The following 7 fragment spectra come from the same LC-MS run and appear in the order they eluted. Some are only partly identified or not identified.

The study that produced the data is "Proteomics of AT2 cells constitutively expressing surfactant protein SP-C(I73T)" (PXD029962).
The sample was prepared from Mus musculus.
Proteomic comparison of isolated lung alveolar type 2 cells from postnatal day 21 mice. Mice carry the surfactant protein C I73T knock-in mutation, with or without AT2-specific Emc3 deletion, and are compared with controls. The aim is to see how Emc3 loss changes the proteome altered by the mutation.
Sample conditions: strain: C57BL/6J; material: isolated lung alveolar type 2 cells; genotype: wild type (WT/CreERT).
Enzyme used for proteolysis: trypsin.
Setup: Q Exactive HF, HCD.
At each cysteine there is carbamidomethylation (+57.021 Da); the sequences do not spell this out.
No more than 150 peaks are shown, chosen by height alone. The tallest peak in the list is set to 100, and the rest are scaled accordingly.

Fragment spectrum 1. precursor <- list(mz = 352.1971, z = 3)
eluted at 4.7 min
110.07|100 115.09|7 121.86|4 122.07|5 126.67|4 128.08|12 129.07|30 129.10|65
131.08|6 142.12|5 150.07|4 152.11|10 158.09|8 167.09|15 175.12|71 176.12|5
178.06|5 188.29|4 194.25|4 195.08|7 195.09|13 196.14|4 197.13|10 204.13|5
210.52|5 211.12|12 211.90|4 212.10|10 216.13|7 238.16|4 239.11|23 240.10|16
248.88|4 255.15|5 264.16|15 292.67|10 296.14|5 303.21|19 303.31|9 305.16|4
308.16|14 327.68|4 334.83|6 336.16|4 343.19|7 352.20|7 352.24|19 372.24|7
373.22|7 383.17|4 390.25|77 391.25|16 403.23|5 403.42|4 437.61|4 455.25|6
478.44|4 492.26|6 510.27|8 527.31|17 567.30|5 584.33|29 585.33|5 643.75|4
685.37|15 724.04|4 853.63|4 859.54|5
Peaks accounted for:
ion	m/z
y_1 +R	175.12
y_2 +K	303.21
y_3 +S	390.25
y_4 +H	527.31
y_4(2+)	264.16
y_5 +G	584.33
y_5(2+)	292.67
y_6 +T	685.37
y_6(2+)	343.19
y_1-NH3	158.09
y_3-H2O	372.24
y_3-NH3	373.22
y_4-H2O(2+)	255.15
y_5-NH3	567.30
y_8-NH3(2+)	455.25
b_2-H2O	239.11
b_2-NH3	240.10
b_5-H2O	510.27
prec(3+)	352.20
internal-GH-CO	167.09
internal-GH	195.09
internal-SK	216.13
internal-TGH	296.14
internal-TGHS	383.17
imm H	110.07
y_1 iso1	176.12
y_3 iso1	391.25
y_5 iso1	585.33
Proposed peptide: QQLTGHSKR (almost certain)
Mass error: +1.4 ppm; Species: Mus musculus; Order not shown by the fragments: Q1-L3

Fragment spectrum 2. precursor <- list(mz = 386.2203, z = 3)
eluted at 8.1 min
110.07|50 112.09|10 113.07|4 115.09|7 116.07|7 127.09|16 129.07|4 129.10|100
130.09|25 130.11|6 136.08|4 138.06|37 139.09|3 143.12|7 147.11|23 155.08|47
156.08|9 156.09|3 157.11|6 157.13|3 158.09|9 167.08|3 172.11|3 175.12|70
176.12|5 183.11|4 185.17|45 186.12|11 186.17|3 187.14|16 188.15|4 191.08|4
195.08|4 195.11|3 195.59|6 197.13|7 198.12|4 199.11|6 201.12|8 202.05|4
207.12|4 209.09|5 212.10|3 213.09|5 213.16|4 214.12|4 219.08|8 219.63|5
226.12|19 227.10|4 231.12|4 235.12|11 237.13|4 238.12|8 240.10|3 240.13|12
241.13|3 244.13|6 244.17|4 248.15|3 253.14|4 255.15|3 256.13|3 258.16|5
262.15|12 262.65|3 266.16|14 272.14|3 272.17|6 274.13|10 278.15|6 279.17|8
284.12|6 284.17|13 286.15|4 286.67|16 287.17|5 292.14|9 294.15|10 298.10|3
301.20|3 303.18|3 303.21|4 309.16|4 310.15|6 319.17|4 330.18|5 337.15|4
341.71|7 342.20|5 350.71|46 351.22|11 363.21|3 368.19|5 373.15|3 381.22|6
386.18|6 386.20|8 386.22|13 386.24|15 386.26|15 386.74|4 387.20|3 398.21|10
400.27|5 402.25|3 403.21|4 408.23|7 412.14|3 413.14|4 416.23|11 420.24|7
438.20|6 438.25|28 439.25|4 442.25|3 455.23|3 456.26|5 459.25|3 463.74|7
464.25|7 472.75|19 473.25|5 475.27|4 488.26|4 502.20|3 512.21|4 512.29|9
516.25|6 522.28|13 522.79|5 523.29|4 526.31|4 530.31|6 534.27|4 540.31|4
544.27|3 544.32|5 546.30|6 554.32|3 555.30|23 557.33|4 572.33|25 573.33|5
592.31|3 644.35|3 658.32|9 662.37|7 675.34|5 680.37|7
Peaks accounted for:
ion	m/z
y_1 +R	175.12
y_4 +GSR	475.27
y_5 +P	572.33
y_5(2+)	286.67
y_6(2+) +K	350.71
y_7(2+) +D	408.23
y_8(2+) +E	472.75
y_9(2+) +V	522.28
b_2 +LV	213.16
b_3 +E	342.20
y_1-H2O	157.11
y_1-NH3	158.09
y_5-H2O	554.32
y_5-NH3	555.30
y_5-NH3(2+)	278.15
y_6-H2O(2+)	341.71
y_8-H2O(2+)	463.74
a_2	185.17
prec(3+)	386.22
internal-PGSR	398.21
imm R-NH3	112.09
y_1 iso1	176.12
a_2 iso1	186.17
y_5(2+) iso1	287.17
y_6(2+) iso1	351.22
y_8-H2O(2+) iso1	464.25
y_8(2+) iso1	473.25
y_9(2+) iso1	522.79
y_9(2+) iso2	523.29
y_5 iso1	573.33
Proposed peptide: LVEDKPGSRR (almost certain)
Mass error: +2.6 ppm; Species: Mus musculus; Order not shown by the fragments: G7-R9

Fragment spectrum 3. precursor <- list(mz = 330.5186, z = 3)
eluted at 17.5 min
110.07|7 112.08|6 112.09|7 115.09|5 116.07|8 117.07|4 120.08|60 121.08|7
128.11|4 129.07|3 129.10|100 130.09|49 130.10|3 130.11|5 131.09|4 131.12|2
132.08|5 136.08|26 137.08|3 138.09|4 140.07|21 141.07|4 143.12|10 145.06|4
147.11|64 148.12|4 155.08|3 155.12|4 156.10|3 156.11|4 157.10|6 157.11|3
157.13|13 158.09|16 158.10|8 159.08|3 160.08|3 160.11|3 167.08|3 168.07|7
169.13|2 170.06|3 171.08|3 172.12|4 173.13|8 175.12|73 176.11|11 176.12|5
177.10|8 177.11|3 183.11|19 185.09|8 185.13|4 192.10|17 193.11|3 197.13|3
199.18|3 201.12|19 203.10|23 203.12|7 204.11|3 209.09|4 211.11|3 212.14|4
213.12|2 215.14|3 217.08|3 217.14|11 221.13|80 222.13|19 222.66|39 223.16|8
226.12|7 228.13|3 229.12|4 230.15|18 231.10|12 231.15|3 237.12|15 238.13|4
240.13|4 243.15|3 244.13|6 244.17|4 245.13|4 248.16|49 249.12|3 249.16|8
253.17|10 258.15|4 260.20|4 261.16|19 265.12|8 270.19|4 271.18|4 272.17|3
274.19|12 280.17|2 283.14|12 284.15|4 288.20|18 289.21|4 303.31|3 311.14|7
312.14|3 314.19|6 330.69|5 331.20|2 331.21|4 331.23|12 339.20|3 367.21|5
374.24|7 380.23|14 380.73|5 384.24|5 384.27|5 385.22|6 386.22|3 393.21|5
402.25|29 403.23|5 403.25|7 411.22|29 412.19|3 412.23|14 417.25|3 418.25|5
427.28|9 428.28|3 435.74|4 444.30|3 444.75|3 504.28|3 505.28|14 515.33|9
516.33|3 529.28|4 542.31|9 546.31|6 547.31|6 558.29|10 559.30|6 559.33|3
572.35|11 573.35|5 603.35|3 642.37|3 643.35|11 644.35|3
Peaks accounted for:
ion	m/z
y_1 +R	175.12
y_3 +LR	444.30
y_3(2+)	222.66
y_4 +D	559.33
y_4(2+)	280.17
y_6(2+) +VT	380.23
y_7(2+) +E	444.75
b_2 +TE	231.10
y_1-H2O	157.11
y_1-NH3	158.09
y_2-NH3	314.19
y_3-NH3	427.28
y_4-NH3	542.31
y_5-H2O	642.37
y_5-NH3	643.35
y_7-H2O(2+)	435.74
a_2	203.10
imm R-NH3	112.09
y_1 iso1	176.12
a_2 iso1	204.11
y_3(2+) iso1	223.16
y_6(2+) iso1	380.73
y_3-NH3 iso1	428.28
y_5-NH3 iso1	644.35
Proposed peptide: TEVTDLRR (more likely than not)

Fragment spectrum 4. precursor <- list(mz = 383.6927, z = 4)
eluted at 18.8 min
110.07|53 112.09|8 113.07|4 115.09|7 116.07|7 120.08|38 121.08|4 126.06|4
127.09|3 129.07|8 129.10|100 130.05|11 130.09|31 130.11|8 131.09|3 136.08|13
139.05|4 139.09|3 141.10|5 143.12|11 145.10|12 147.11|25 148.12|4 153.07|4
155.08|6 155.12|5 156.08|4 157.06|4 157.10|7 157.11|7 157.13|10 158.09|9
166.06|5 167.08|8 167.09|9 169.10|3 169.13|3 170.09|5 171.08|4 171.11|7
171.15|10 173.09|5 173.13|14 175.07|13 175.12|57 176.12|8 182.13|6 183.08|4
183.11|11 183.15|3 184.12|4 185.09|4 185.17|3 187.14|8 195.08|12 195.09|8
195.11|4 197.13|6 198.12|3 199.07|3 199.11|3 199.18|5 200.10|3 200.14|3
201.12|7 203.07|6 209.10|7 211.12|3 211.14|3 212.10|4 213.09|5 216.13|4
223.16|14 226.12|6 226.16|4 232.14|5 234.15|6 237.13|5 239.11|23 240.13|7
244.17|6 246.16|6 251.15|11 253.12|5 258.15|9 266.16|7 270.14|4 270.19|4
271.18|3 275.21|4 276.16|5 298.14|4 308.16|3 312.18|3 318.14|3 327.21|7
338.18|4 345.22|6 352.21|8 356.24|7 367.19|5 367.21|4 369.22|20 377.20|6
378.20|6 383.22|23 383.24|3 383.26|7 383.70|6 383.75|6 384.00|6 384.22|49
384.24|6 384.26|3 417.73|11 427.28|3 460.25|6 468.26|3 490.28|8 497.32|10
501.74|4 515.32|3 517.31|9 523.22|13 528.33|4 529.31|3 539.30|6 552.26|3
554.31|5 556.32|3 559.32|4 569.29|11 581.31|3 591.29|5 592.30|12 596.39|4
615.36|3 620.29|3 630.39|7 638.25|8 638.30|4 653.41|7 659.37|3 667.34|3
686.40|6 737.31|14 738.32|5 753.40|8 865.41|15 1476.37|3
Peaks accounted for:
ion	m/z
y_1 +K	147.11
y_2 +E	276.16
y_4 +SC	523.22
y_5 +D	638.25
y_6 +V	737.31
y_7 +K	865.41
y_8(2+) +H	501.74
y_9(2+) +T	552.26
b_6	667.34
y_1-H2O	129.10
y_1-NH3	130.09
y_2-H2O	258.15
b_3-H2O	298.14
b_11-NH3(2+)	620.29
a_2	201.12
imm H	110.07
y_1-H2O iso1	130.11
y_1-NH3 iso1	131.09
y_1 iso1	148.12
y_6 iso1	738.32
Proposed peptide: LDSLTHKVDSCEK (almost certain)
Mass error: +4.5 ppm; Species: Mus musculus; Order not shown by the fragments: L1-L4, S10-C11

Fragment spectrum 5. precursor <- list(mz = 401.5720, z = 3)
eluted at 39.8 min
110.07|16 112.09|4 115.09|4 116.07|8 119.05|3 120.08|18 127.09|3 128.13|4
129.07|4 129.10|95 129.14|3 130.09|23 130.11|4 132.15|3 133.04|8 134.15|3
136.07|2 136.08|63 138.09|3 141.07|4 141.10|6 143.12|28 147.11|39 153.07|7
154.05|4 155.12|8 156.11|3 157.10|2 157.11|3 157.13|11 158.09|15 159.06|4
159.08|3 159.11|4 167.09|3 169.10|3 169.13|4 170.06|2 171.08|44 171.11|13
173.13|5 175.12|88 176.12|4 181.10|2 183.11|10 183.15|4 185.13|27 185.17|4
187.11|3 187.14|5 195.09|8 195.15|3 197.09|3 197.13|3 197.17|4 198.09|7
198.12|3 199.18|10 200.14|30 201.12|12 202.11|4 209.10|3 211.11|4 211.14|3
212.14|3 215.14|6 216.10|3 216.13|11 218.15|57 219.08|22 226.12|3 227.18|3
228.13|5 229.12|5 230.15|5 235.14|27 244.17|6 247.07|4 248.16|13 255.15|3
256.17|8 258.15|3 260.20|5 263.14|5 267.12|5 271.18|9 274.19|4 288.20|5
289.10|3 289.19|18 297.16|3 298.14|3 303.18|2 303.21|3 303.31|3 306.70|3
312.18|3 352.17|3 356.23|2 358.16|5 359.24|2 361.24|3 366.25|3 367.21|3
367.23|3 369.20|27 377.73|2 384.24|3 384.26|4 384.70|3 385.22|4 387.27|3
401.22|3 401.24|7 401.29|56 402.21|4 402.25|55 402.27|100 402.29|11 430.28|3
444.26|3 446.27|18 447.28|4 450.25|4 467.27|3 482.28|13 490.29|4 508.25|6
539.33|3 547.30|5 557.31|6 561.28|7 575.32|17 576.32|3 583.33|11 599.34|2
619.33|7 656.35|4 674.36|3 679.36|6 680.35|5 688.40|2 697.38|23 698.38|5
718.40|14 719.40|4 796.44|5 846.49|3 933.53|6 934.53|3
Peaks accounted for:
ion	m/z
y_1 +K	147.11
y_2 +T	248.16
y_3 +L	361.24
y_4 +E	490.29
y_5 +E	619.33
y_6 +V	718.40
y_7 +K	846.49
y_8 +S	933.53
y_8(2+)	467.27
b_2 +VA	171.11
y_1-H2O	129.10
y_1-NH3	130.09
y_2-H2O	230.15
y_2-NH3(2+)	116.07
a_2	143.12
y_1-H2O iso1	130.11
y_6 iso1	719.40
y_8 iso1	934.53
Proposed peptide: VAVSKVEELTK (highly likely)
Mass error: +2.0 ppm; Species: Mus musculus; Order not shown by the fragments: V1-A2
Looks chimeric with: DMYVNTIGHR, 3+, precursor 402.53. Ions: y_1 175.12, b_2 247.07, y_2 312.18, y_3 369.20, y_4 482.28, y_5 583.33, y_6 697.38, y_7 796.44

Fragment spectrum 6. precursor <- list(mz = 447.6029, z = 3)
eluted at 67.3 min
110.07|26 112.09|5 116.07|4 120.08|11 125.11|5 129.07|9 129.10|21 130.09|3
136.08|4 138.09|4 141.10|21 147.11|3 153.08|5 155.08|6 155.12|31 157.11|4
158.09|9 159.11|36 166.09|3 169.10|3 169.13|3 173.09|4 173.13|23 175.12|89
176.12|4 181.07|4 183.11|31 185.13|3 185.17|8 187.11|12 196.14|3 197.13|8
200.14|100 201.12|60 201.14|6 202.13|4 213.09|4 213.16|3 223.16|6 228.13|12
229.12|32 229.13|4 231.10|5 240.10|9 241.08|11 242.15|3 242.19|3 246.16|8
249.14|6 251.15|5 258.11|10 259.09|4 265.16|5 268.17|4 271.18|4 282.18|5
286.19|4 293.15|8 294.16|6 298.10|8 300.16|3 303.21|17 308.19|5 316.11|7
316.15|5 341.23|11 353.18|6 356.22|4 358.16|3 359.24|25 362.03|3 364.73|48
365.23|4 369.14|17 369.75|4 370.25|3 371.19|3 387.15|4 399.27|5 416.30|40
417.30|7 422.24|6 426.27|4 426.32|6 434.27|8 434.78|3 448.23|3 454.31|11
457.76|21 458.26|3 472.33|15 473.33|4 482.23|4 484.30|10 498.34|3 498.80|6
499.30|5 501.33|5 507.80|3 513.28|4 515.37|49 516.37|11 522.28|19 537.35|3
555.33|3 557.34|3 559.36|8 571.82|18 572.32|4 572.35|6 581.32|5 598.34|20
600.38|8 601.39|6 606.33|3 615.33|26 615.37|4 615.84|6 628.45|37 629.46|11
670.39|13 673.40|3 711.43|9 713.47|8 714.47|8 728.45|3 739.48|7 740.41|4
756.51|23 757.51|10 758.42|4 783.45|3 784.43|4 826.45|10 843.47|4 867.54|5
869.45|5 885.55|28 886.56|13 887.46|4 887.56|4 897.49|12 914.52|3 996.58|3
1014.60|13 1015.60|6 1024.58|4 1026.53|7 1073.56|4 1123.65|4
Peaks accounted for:
ion	m/z
y_1 +R	175.12
y_2 +K	303.21
y_3 +L	416.30
y_4 +V	515.37
y_5 +L	628.45
y_6 +Q	756.51
y_7 +E	885.55
y_8 +E	1014.60
y_8(2+)	507.80
y_9(2+) +V	557.34
b_2 +NI	228.13
y_1-H2O	157.11
y_1-NH3	158.09
y_2-NH3	286.19
y_3-NH3	399.27
y_4-NH3	498.34
y_6-NH3	739.48
y_6-NH3(2+)	370.25
y_7-H2O	867.54
y_7-H2O(2+)	434.27
y_8-H2O	996.58
y_8-H2O(2+)	498.80
a_2	200.14
internal-EQL-H2O	353.18
internal-VEE	358.16
internal-EEQ-H2O	369.14
internal-EQL	371.19
internal-EEQ	387.15
imm R-NH3	112.09
y_1 iso1	176.12
a_2 iso1	201.14
y_3 iso1	417.30
y_7-H2O(2+) iso1	434.78
y_8-H2O(2+) iso1	499.30
y_4 iso1	516.37
y_5 iso1	629.46
y_6 iso1	757.51
y_7 iso1	886.56
y_7 iso2	887.56
y_8 iso1	1015.60
Proposed peptide: NIVEEQLVLKR (almost certain)
Mass error: +3.4 ppm; Species: Mus musculus; Order not shown by the fragments: N1-I2
Looks chimeric with: LSVEADINGLRR, 3+, precursor 448.25. Ions: b_2 201.12, y_4 501.33, y_5 615.37, y_6 728.45, y_8 914.52

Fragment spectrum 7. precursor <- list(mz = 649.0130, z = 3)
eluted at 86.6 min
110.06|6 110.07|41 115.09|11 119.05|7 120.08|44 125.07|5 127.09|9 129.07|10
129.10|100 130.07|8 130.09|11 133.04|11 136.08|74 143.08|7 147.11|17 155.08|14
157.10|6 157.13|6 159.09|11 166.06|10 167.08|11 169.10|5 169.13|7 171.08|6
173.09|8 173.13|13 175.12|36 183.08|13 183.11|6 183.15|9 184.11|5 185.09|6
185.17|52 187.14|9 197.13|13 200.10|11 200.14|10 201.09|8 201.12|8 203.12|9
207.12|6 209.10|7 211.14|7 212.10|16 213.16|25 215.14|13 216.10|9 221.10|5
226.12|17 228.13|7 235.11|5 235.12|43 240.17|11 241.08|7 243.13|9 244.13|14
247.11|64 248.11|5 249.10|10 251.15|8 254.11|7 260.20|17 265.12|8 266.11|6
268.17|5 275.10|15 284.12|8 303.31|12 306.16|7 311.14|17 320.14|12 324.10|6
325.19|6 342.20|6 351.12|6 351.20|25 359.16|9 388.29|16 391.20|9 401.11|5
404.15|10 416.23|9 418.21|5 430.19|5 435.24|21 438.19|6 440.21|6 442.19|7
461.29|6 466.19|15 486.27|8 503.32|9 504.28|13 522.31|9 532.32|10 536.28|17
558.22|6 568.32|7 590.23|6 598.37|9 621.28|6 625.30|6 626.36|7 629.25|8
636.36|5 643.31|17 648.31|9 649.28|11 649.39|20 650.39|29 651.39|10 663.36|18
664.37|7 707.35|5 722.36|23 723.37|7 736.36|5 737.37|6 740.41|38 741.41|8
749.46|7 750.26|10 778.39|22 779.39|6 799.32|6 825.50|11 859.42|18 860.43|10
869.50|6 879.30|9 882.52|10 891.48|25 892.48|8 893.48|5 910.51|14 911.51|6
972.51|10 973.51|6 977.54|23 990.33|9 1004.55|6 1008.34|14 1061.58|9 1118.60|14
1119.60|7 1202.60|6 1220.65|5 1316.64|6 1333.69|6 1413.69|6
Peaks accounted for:
ion	m/z
y_1 +R	175.12
y_4 +TGK	461.29
y_5 +A	532.32
y_6 +M	663.36
y_7 +D	778.39
y_8 +I	891.48
y_9 +I	1004.55
y_10 +G	1061.58
y_11 +G	1118.60
y_13 +NT	1333.69
b_2 +VL	213.16
b_3 +E	342.20
a_2	185.17
y_6 iso1	664.37
y_7 iso1	779.39
y_8 iso1	892.48
y_8 iso2	893.48
y_11 iso1	1119.60
Proposed peptide: VLEAQANTGGIIDMATGKR (highly likely)
Mass error: +3.8 ppm; Species: Mus musculus; Order not shown by the fragments: V1-L2, A4-A6, N7-T8, T16-K18